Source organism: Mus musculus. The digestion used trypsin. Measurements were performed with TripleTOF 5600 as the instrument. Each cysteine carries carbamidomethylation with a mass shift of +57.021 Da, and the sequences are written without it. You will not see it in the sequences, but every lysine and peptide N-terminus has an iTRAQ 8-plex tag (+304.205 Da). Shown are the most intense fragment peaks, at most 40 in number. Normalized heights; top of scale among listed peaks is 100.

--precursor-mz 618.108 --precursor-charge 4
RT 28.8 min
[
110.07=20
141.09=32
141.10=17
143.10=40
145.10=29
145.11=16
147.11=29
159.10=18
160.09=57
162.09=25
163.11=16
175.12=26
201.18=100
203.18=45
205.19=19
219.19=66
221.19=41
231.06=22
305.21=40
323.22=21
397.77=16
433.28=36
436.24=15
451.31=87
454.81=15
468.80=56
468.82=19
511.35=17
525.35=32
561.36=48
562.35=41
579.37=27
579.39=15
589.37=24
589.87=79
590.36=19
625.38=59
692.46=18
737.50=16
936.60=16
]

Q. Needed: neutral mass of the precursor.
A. A neutral mass of 2468.403 Da follows from (m/z − 1.00728) × 4.

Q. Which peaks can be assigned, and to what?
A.
451.31	y1 +K
579.39	y2 +Q
692.46	y3 +L
737.50	b1 +K
397.77	b2++ +G
433.28	b3++ +A
936.60	b4 +A
468.82	b4++
525.35	b5++ +I
589.87	b6++ +E
625.38	b7++ +A
561.36	y2-H2O
562.35	y2-NH3

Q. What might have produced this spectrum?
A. KGAAIEALNDGELQK (99%)

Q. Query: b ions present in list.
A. b1, b2, b3, b4, b5, b6 and b7.

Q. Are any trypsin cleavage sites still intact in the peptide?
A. 1 found, after K1.